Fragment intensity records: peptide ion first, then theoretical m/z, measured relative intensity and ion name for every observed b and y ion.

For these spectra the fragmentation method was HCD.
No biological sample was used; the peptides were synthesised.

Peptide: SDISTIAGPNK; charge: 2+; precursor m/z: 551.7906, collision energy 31
147.1128 <8> "y1" / 203.0663 <27> "b2" / 261.1557 <2> "y2" / 316.1503 <19> "b3" / 358.2085 <12> "y3"
403.1823 <9> "b4" / 415.2299 <43> "y4" / 450.7611 <2> "y9++" / 486.2671 <48> "y5" / 504.2300 <3> "b5"
599.3511 <21> "y6" / 617.3141 <3> "b6" / 700.3988 <35> "y7" / 787.4308 <100> "y8" / 900.5149 <19> "y9"

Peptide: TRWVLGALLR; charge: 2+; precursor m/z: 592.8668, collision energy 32
175.1190 <78> "y1" / 258.1561 <31> "b2" / 288.2030 <5> "y2" / 392.7269 <3> "b7++" / 401.2871 <2> "y3"
444.2354 <4> "b3" / 449.2689 <3> "b8++" / 472.3242 <3> "y4" / 529.3456 <35> "y5" / 542.3429 <12> "y9++"
543.3038 <6> "b4" / 642.4297 <48> "y6" / 656.3879 <7> "b5" / 713.4093 <7> "b6" / 741.4981 <33> "y7"
784.4464 <33> "b7" / 897.5305 <46> "b8" / 927.5775 <100> "y8" / 1010.6146 <46> "b9"

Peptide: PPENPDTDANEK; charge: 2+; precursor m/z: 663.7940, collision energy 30
147.1128 <35> "y1" / 195.1128 <7> "b2" / 276.1554 <20> "y2" / 324.1554 <14> "b3" / 390.1983 <13> "y3"
438.1983 <30> "b4" / 445.1985 <7> "y8++" / 461.2354 <54> "y4" / 502.2200 <6> "y9++" / 576.2624 <7> "y5"
615.2676 <100> "y11++" / 650.2780 <26> "b6" / 677.3101 <21> "y6" / 751.3257 <7> "b7" / 792.3370 <5> "y7"
866.3527 <71> "b8" / 889.3898 <54> "y8" / 937.3898 <27> "b9" / 1003.4327 <25> "y9" / 1051.4327 <27> "b10"
1132.4753 <16> "y10" / 1180.4753 <25> "b11" / 1229.5281 <23> "y11"

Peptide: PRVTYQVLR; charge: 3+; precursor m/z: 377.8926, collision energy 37
127.5842 <2> "b2++" / 175.1190 <100> "y1" / 177.1184 <3> "b3++" / 227.6423 <9> "b4++" / 254.1611 <89> "b2"
288.2030 <59> "y2" / 353.2296 <17> "b3" / 387.2714 <72> "y3" / 454.2773 <70> "b4" / 515.3300 <34> "y4"
517.8089 <1> "y8++" / 617.3406 <18> "b5" / 678.3933 <5> "y5" / 745.3992 <7> "b6"

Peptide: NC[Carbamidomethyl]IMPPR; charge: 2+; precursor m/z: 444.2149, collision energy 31
175.1190 <49> "y1" / 272.1717 <6> "y2" / 275.0808 <48> "b2" / 369.2245 <85> "y3" / 387.1935 <2> "y6++"
388.1649 <18> "b3" / 500.2650 <100> "y4" / 613.3490 <89> "y5" / 773.3797 <7> "y6"

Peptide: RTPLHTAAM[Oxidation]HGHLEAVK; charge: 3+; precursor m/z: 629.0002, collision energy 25
147.1128 <72> "y1" / 246.1812 <15> "y2" / 317.2183 <36> "y3" / 353.7034 <21> "b6++" / 389.2219 <28> "b7++"
424.7405 <32> "b8++" / 445.7458 <21> "y8++" / 446.2609 <12> "y4" / 468.2929 <16> "b4" / 498.2582 <70> "b9++"
554.7820 <23> "y10++" / 566.7877 <33> "b10++" / 595.2984 <22> "b11++" / 605.3518 <32> "b5" / 640.8244 <33> "y12++"
663.8278 <17> "b12++" / 696.4039 <12> "y6" / 720.3699 <17> "b13++" / 753.4254 <55> "y7" / 777.4366 <19> "b7"
784.8912 <69> "b14++" / 820.4097 <49> "b15++" / 848.4737 <14> "b8" / 864.9462 <18> "y16++" / 869.9439 <100> "b16++"
890.4843 <24> "y8"

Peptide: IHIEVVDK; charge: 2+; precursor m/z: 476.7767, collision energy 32
147.1128 <17> "y1" / 251.1503 <65> "b2" / 262.1397 <25> "y2" / 361.2082 <13> "y3" / 364.2343 <11> "b3"
420.2347 <100> "y7++" / 460.2766 <10> "y4" / 493.2769 <7> "b4" / 589.3192 <16> "y5" / 592.3453 <8> "b5"
691.4138 <2> "b6" / 702.4033 <48> "y6" / 806.4407 <2> "b7" / 839.4622 <5> "y7"

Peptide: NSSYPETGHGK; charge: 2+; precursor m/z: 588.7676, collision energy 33
147.1128 <7> "y1" / 202.0822 <35> "b2" / 204.1343 <4> "y2" / 289.1143 <7> "b3" / 341.1932 <5> "y3"
363.1825 <21> "y7++" / 398.2146 <5> "y4" / 444.7141 <6> "y8++" / 452.1776 <1> "b4" / 499.2623 <13> "y5"
531.7462 <1> "y10++" / 628.3049 <5> "y6" / 725.3577 <100> "y7" / 888.4210 <18> "y8" / 975.4531 <18> "y9"
1062.4851 <2> "y10"

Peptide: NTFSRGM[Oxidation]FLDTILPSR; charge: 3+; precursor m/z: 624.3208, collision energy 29
175.1190 <10> "y1" / 180.1055 <5> "y3++" / 216.0979 <31> "b2" / 236.6475 <2> "y4++" / 262.1510 <3> "y2"
343.7134 <2> "y6++" / 359.2037 <81> "y3" / 363.1663 <5> "b3" / 405.6818 <5> "b7++" / 472.2878 <98> "y4"
479.2160 <6> "b8++" / 535.7581 <6> "b9++" / 585.3719 <42> "y5" / 593.2715 <5> "b10++" / 606.2994 <6> "b5"
643.7953 <14> "b11++" / 686.4196 <52> "y6" / 711.3821 <3> "y12++" / 754.8981 <29> "y13++" / 801.4465 <100> "y7"
810.3563 <16> "b7" / 828.4323 <94> "y14++" / 878.9562 <9> "y15++" / 914.5306 <9> "y8" / 957.4247 <23> "b8"
1061.5990 <4> "y9" / 1070.5088 <8> "b9" / 1185.5358 <7> "b10" / 1286.5834 <6> "b11" / 1399.6675 <2> "b12"

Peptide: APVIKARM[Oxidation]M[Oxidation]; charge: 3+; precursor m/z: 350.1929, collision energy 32
166.0532 <27> "y1" / 169.0972 <18> "b2" / 255.1759 <3> "b5++" / 313.0887 <4> "y2" / 334.6646 <58> "y5++"
391.2066 <44> "y6++" / 440.7408 <28> "y7++" / 469.1898 <11> "y3" / 489.2672 <3> "y8++" / 540.2269 <84> "y4"
668.3218 <100> "y5" / 781.4059 <26> "y6" / 880.4743 <4> "y7"

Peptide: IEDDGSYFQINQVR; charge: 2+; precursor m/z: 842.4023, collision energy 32
175.1190 <42> "y1" / 243.1339 <64> "b2" / 274.1874 <13> "y2" / 358.1609 <17> "b3" / 402.2459 <15> "y3"
473.1878 <7> "b4" / 516.2889 <57> "y4" / 629.3729 <50> "y5" / 757.4315 <79> "y6" / 904.4999 <100> "y7"
1067.5632 <67> "y8" / 1154.5953 <32> "y9" / 1211.6167 <41> "y10" / 1326.6437 <21> "y11" / 1441.6707 <51> "y12"
1570.7133 <9> "y13"

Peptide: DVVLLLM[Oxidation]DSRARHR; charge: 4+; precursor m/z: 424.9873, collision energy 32
175.1190 <57> "y1" / 215.1026 <81> "b2" / 261.4879 <7> "y6+++" / 312.1779 <9> "y2" / 314.1711 <15> "b3"
348.2122 <2> "y5++" / 348.8420 <2> "y8+++" / 386.5367 <18> "y9+++" / 391.7282 <63> "y6++" / 424.2314 <62> "y10+++"
427.2551 <3> "b4" / 449.2417 <9> "y7++" / 461.9261 <93> "y11+++" / 462.5905 <31> "b12+++" / 494.9489 <100> "y12+++"
508.2768 <2> "b13+++" / 522.7594 <13> "y8++" / 579.3015 <41> "y9++" / 579.8130 <28> "b10++" / 615.3315 <5> "b11++"
635.8435 <58> "y10++" / 692.3855 <21> "y11++" / 693.3821 <7> "b12++"

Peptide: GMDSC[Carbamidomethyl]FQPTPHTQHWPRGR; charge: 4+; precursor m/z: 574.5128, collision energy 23
189.0692 <16> "b2" / 304.0962 <11> "b3" / 391.1282 <4> "b4" / 424.5550 <2> "y10+++" / 490.5885 <22> "y12+++"
533.2747 <6> "y13+++" / 551.1589 <2> "b5" / 582.2975 <16> "y14+++" / 635.6411 <30> "y15+++" / 664.6517 <36> "y16+++"
702.9940 <100> "y17+++" / 735.3791 <56> "y12++" / 799.4084 <10> "y13++" / 872.9426 <11> "y14++"

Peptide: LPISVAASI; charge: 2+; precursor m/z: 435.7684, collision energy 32
132.1019 <31> "y1" / 211.1441 <69> "b2" / 324.2282 <7> "b3" / 361.2082 <5> "y4" / 460.2766 <9> "y5"
547.3086 <100> "y6" / 652.4028 <7> "b7" / 660.3926 <73> "y7" / 739.4349 <9> "b8" / 757.4454 <70> "y8"